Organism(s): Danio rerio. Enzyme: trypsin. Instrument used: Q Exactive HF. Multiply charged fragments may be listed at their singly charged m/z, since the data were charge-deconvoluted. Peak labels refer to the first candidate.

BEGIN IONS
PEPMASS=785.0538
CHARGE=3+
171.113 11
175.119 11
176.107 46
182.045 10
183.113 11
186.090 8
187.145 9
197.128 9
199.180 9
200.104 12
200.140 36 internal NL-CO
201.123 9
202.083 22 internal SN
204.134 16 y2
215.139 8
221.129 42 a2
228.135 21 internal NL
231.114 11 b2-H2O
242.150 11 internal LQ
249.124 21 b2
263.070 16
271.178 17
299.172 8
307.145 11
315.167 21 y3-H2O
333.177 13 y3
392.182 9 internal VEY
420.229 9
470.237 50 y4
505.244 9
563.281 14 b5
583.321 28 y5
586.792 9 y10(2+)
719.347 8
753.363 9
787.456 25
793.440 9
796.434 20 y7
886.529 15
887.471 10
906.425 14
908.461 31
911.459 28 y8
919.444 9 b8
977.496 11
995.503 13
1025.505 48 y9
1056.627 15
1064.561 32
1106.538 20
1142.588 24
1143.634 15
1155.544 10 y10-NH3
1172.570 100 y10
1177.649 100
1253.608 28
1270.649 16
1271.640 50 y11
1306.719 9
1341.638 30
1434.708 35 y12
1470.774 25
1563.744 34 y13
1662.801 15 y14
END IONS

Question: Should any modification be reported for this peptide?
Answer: No modification to report.

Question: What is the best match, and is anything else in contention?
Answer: FTSNLQVEYVFNDNVIHEGK (prob. 99%)

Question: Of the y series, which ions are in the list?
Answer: y2, y3, y4, y5, y7, y8, y9, y10, y11, y12, y13 and y14.

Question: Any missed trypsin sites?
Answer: No site was missed.